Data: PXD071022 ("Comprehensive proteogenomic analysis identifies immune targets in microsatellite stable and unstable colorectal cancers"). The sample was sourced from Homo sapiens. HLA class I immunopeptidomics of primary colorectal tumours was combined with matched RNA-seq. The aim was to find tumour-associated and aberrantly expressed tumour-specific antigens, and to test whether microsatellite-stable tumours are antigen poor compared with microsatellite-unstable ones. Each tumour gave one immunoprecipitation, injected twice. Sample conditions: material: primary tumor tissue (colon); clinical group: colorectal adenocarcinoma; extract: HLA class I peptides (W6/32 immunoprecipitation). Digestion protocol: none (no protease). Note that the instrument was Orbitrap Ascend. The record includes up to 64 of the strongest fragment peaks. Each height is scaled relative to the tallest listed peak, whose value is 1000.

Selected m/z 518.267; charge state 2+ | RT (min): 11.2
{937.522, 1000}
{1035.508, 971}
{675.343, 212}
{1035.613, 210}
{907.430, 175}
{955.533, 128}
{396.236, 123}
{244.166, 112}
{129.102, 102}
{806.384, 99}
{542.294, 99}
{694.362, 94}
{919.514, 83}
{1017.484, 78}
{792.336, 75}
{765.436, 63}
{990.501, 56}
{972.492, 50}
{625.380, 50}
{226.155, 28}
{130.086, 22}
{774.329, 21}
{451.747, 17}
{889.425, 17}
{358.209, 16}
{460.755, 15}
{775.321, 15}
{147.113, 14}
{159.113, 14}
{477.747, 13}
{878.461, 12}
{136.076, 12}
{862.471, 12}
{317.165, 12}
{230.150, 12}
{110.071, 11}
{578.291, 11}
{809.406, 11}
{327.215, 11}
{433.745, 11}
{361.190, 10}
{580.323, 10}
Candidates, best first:
  KTMPNTTSR - 0.90
Modified residues: none; Elemental formula: C41H74N14O15S; Calculated monoisotopic mass: 1034.5179 Da; Matched intensity: 13%; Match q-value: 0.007; Precursor neutral mass: 1034.519 Da; Residues whose order the peaks leave open: N5-R9
What each peak is:
675.343	y6
907.430	y8
806.384	y7
889.425	y8-H2O
230.150	b2
578.291	y5
361.190	b3